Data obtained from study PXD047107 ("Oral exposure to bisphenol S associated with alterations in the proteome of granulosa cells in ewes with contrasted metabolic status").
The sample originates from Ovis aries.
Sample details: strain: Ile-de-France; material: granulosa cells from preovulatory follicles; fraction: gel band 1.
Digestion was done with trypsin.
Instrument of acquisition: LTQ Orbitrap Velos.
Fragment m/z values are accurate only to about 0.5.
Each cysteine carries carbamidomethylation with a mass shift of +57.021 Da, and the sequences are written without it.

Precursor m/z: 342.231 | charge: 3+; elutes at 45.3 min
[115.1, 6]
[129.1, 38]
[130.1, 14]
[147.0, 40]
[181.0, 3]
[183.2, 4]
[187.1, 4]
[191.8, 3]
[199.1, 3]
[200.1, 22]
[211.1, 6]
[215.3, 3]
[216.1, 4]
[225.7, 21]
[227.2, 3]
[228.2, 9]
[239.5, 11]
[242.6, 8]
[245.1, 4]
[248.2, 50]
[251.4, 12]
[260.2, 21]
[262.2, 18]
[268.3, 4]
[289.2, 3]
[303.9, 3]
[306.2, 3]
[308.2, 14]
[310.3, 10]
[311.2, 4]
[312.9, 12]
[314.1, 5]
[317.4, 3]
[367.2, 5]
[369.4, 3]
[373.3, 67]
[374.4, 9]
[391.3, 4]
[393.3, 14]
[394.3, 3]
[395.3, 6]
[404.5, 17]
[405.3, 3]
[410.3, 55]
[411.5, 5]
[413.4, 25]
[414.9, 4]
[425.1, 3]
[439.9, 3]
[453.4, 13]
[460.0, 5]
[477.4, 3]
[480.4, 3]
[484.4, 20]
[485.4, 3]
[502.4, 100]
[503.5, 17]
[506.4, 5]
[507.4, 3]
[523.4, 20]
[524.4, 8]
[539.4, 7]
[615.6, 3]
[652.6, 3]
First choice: AKPLIELIK (99%)
Mods: none
Calculated mass: 1023.6692 Da
Intensity explained: 58%
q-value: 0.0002
Measured neutral mass: 1023.671 Da
Residues the ladder does not order: P3-L4
Fragment annotation:
* 147.0 = y1
* 260.2 = y2
* 373.3 = y3
* 502.4 = y4
* 308.2 = y5^2+
* 413.4 = y7^2+
* 477.4 = y8^2+
* 200.1 = b2
* 410.3 = b4
* 523.4 = b5
* 262.2 = b5^2+
* 129.1 = y1-H2O
* 242.6 = y4-H2O^2+
* 374.4 = y3 M+1
* 411.5 = b4 M+1
* 503.5 = y4 M+1
* 524.4 = b5 M+1